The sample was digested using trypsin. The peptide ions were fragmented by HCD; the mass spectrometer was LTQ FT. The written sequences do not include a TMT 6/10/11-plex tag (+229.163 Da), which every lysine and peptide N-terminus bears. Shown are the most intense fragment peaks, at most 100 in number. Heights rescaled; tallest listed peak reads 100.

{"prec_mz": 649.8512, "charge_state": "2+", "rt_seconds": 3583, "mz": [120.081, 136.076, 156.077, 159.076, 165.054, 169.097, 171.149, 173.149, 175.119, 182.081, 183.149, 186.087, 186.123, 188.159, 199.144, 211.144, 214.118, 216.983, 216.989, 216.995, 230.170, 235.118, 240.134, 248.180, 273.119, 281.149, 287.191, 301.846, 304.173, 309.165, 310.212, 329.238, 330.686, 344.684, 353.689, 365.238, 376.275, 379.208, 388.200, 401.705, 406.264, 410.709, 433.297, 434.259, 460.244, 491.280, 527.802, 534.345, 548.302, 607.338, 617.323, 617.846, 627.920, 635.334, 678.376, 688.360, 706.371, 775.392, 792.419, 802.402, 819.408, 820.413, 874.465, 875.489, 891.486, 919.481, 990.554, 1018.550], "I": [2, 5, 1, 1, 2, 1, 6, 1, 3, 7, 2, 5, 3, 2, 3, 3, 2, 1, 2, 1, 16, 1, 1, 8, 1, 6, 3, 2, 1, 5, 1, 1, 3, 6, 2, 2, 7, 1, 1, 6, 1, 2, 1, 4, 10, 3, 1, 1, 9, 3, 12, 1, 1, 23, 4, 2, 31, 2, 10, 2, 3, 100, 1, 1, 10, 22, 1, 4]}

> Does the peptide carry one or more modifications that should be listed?
No, there is none to report.

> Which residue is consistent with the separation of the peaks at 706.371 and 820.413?
A gap of 114.042 fits asparagine (N), residue mass 114.043.

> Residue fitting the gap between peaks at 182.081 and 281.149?
Measured gap 99.068 versus residue mass 99.068: a match to valine (V).

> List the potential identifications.
GFGGSANVVVY
How sure: near certain

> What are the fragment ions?
120.081 imm(F), 136.076 imm(Y), 159.076 internal SA, 171.149 internal VV-28, 182.081 y_1, 186.087 internal AN, 186.123 internal NV-28, 199.144 internal VV, 214.118 internal NV, 230.170 tag ion, 273.119 internal SAN, 281.149 y_2, 287.191 b_1, 406.264 a_2, 434.259 b_2, 491.280 b_3, 548.302 b_4, 607.338 a_5, 617.323 b_5-18, 635.334 b_5, 678.376 a_6, 688.360 b_6-18, 706.371 b_6, 792.419 a_7, 802.402 b_7-18, 820.413 b_7, 891.486 a_8, 919.481 b_8, 990.554 a_9, 1018.550 b_9

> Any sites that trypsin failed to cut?
Missed cleavages: none.

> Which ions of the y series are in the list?
y1 and y2.

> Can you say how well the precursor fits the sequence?
The m/z calculates to 649.8507, so the error is +0.7 ppm.

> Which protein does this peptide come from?
Hemocyanin type 2 (A0A7R6MNQ8), residues 290 to 300; it is shared, with other genes numbering 1.